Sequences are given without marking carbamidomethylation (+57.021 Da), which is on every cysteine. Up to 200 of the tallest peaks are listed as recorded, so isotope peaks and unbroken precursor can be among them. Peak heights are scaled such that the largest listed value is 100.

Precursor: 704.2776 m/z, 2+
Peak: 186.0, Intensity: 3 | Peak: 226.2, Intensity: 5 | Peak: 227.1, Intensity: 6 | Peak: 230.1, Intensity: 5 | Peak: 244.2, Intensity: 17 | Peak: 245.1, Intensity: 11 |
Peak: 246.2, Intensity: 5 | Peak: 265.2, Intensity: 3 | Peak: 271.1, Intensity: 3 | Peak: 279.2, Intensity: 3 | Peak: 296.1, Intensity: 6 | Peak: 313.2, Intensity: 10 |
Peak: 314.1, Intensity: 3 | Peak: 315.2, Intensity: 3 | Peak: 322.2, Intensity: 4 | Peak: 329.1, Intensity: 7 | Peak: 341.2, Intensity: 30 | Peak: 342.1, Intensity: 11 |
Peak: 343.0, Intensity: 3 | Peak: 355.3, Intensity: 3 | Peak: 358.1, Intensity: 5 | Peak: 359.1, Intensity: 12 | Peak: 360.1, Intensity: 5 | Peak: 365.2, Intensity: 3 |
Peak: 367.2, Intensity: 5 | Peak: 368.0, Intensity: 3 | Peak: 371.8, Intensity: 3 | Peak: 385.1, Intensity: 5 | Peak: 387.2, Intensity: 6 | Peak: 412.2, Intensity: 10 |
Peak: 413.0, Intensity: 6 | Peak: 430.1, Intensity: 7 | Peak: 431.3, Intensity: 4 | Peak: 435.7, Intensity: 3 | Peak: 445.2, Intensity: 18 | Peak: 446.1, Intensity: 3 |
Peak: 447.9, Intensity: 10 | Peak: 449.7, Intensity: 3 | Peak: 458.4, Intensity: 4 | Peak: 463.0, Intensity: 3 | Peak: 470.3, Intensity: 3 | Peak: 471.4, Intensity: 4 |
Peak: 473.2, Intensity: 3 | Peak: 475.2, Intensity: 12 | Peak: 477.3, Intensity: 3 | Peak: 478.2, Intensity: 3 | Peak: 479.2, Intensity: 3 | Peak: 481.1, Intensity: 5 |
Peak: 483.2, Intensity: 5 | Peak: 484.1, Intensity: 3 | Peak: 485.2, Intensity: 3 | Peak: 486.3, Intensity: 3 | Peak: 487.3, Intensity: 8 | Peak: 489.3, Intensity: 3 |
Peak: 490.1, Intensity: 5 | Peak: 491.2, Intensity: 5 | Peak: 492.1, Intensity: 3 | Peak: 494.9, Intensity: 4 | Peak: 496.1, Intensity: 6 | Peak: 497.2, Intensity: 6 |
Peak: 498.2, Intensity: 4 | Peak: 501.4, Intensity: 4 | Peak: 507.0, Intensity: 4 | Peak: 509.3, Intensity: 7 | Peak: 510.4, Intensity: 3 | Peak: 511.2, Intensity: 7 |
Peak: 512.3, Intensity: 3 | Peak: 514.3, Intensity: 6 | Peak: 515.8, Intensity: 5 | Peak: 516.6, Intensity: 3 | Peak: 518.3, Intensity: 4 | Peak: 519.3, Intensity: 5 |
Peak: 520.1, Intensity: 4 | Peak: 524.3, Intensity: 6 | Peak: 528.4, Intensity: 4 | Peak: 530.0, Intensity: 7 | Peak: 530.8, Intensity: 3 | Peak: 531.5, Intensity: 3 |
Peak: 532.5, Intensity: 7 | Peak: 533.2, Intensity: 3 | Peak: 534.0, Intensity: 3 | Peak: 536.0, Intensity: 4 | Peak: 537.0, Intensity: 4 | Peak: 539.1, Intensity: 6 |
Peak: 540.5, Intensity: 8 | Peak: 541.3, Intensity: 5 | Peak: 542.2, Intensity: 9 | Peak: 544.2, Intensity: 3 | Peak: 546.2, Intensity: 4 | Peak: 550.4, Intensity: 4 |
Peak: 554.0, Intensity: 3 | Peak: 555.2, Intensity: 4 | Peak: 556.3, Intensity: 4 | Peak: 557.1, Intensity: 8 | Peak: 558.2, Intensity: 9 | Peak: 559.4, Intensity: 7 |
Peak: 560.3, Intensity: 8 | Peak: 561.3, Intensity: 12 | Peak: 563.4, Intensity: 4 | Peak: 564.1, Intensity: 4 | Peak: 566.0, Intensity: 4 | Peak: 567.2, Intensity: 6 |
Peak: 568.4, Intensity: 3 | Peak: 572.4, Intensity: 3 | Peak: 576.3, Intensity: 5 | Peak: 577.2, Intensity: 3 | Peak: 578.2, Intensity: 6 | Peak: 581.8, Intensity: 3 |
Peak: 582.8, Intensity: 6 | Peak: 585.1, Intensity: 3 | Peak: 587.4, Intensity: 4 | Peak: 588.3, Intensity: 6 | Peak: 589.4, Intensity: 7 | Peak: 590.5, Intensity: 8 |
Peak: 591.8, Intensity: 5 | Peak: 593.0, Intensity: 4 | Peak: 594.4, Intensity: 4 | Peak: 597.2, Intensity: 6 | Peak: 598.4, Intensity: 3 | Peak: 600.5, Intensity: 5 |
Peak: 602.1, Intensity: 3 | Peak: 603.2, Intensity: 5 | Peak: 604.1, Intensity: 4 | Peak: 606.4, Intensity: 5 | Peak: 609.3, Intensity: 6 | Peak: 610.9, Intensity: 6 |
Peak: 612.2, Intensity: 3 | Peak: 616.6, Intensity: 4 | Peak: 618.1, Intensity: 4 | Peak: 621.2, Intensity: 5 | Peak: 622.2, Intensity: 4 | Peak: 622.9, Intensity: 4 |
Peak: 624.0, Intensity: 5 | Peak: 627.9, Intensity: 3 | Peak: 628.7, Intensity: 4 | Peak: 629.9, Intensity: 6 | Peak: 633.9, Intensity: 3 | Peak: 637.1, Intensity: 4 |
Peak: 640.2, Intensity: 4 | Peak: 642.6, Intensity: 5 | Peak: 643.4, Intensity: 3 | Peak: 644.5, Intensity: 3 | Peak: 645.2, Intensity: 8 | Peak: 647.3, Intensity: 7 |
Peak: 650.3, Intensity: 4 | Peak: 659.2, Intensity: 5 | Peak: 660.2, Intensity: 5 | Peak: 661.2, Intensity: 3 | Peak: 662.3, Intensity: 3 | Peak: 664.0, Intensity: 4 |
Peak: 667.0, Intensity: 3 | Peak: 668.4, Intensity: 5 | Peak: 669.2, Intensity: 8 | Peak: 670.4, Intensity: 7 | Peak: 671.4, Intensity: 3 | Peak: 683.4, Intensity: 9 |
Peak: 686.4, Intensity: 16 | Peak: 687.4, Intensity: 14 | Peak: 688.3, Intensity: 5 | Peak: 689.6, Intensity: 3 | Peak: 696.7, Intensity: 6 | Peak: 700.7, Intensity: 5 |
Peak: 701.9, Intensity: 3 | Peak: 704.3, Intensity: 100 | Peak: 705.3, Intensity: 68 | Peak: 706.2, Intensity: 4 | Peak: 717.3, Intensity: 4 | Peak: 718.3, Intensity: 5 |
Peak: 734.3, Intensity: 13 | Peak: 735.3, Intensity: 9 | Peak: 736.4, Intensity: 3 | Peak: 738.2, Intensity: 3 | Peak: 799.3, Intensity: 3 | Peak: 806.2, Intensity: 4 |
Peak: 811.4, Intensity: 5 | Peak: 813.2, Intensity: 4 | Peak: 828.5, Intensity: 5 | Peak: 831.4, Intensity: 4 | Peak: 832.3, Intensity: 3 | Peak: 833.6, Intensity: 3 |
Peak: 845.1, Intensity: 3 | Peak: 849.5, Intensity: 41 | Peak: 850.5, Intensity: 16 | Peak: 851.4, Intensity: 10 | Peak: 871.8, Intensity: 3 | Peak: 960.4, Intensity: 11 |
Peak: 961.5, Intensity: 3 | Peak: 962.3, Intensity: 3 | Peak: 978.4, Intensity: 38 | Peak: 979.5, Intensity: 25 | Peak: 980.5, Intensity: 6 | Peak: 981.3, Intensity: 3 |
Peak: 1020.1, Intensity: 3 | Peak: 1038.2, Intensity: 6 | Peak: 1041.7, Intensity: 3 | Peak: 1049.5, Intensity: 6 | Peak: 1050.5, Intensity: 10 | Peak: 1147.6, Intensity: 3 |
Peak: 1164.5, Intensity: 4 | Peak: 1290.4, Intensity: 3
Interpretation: EDNAEDSSDSNPK (high, 99%)
PTMs: none; Chemical formula: C53H82N16O29; Calculated monoisotopic mass: 1406.5434 Da; Precursor mass error: -1.9 ppm; Order taken from the database: E1-D2, P12-K13
Explained peaks:
- y2, 244.2
- b2, 245.1
- y3-NH3 or b3-H2O, 341.2
- y3, 358.1
- b3, 359.1
- b4-H2O, 412.2
- b4, 430.1
- y4, 445.2
- y4 iso1, 446.1
- b5-NH3 or y5-H2O, 542.2
- y5, 560.3
- y6, 647.3
- y7, 734.3
- y8, 849.5
- y8 iso1, 850.5
- y9, 978.4
- y9 iso1, 979.5
- y10, 1049.5

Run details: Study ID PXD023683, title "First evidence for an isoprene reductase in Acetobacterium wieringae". Recorded for this sample: organism: enrichment culture (Acetobacterium wieringae and Comamonas sp.); material: cells; medium: H2/bicarbonate minimal medium; treatment: isoprene; time: 10 days. Digestion enzyme: trypsin. Acquisition: HCD on Orbitrap Fusion Lumos. Fragment tolerance: 0.5 m/z.